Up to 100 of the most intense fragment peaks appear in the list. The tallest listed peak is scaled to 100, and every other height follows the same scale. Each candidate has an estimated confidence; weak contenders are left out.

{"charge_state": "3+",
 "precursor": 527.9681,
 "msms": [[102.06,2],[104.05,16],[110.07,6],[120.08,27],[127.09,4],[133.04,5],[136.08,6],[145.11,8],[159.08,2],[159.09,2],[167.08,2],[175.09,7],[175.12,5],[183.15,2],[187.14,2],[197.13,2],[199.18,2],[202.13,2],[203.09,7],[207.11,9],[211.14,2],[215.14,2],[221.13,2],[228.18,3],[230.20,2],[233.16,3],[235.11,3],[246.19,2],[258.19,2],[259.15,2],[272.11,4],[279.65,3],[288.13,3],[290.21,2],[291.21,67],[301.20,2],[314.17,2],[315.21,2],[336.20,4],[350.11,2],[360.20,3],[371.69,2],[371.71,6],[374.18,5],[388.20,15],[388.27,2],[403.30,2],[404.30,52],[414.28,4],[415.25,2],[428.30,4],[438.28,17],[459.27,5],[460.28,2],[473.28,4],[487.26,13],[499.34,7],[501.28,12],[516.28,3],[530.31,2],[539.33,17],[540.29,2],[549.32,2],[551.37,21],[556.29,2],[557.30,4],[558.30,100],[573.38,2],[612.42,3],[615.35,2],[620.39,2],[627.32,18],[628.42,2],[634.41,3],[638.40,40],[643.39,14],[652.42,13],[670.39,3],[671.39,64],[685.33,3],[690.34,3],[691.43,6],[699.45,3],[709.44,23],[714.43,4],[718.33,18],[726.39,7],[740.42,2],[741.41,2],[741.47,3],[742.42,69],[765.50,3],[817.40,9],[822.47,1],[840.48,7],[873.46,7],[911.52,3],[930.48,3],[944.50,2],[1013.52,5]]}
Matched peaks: y1 +K(+144.10) = 291.21, y2 +L = 404.30, y3 +F = 551.37, y4 +S = 638.40, y5 +A = 709.44, y6 +M = 840.48, y7 +A = 911.52, b1 +(+144.10)-G = 202.13, b2 +G = 259.15, b3 +E = 388.20, b4 +L = 501.28, b5 +G = 558.30, b6 +L = 671.39, b7 +A = 742.42, b8 +M = 873.46, b9 +A = 944.50, y4-H2O = 620.39, y5-H2O = 691.43, y6-H2O = 822.47, b5-H2O = 540.29, b10-H2O = 1013.52, a3 = 360.20, a4 = 473.28, a5 = 530.31, a6 = 643.39, a7 = 714.43, internal AS = 159.08, internal AM-CO = 175.09, internal AM = 203.09, internal SF-CO = 207.11, internal SF = 235.11, imm(E) = 102.06, imm(M) = 104.05, imm(F) = 120.08, intact tag = 145.11
Best hit: (+144.10)-GGELGLAMASFLK(+144.10)
Est. probability: 99%
Runners-up: none
PTMs: an iTRAQ 4-plex tag on the N-terminus and an iTRAQ 4-plex tag on K13; Calculated monoisotopic mass: 1580.8840 Da; Error: -1.0 ppm; Explained intensity: 69%; Backbone bonds with an ion: 12 of 12; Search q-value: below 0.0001

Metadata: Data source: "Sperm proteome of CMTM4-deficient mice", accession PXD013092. Species of origin: Mus musculus. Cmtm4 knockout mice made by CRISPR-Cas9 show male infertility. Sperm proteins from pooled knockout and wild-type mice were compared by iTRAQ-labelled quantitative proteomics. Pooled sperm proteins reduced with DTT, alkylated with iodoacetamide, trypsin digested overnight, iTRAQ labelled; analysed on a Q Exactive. Experimental condition: material: sperm; itraq mix: Cmtm4 knockout and wild type. Digested with trypsin. Instrument of acquisition: Q Exactive.